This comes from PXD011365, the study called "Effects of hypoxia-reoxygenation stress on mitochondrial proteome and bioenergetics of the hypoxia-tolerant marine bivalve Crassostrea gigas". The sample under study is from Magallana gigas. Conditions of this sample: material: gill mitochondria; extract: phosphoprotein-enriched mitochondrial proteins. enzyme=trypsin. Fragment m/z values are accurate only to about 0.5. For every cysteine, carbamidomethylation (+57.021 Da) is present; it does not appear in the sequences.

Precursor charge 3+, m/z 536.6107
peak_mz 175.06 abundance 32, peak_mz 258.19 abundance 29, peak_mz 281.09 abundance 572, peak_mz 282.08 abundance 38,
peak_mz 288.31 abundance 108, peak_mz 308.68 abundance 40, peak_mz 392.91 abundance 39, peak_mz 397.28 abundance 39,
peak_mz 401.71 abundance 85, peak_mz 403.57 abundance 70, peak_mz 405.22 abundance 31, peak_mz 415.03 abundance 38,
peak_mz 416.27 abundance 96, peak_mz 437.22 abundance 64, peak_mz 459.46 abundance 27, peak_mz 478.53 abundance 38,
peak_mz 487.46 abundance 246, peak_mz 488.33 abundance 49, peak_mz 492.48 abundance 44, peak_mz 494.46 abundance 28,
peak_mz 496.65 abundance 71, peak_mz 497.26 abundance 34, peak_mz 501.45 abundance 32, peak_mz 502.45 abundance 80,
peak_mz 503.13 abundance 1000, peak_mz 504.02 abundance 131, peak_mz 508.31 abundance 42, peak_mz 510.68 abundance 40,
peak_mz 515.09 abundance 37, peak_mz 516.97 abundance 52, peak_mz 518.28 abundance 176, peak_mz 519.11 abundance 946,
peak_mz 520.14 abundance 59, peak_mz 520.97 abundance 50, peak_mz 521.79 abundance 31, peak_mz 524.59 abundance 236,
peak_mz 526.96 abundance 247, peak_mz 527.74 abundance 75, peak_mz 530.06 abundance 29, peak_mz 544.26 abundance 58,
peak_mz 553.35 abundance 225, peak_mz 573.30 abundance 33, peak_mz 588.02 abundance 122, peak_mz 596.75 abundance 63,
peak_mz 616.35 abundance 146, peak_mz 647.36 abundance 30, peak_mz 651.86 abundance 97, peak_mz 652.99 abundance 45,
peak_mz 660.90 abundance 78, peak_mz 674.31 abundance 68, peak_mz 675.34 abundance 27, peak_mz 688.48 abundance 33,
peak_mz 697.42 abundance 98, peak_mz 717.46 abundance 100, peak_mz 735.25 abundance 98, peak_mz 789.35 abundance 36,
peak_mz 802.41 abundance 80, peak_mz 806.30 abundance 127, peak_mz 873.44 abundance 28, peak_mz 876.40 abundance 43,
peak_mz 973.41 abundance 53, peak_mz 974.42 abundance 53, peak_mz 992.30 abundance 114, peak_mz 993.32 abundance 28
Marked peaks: y1 +R = 175.06, y2 +L = 288.31, y3 +Q = 416.27, y4 +S = 503.13, y5 +L = 616.35, y6 +W = 802.41, y6^2 = 401.71, y7 +A = 873.44, y7^2 = 437.22, y8^2 +F = 510.68, y12^2 = 697.42, b7 = 735.25, b8 +A = 806.30, b9 +W = 992.30, b10^2 +L = 553.35, b11^2 +S = 596.75, b12^2 +Q = 660.90, b13^2 +L = 717.46, b12-H2O^2 = 651.86, b6 or b11-H2O^2 = 588.02, y4 isotope = 504.02, b9 isotope = 993.32
Suggested sequence: VDSSQAFAWLSQLR
Estimated confidence: 99%
Alternative assignments: none
Monoisotopic mass: 1606.8104 Da; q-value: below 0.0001; From protein: Dynein beta chain, ciliary (CGI_10005381, K1PAG1); Residues: 1775-1788; Observed mass: 1606.810 Da; Order not fixed by the main ion series: V1-D2, S3-A6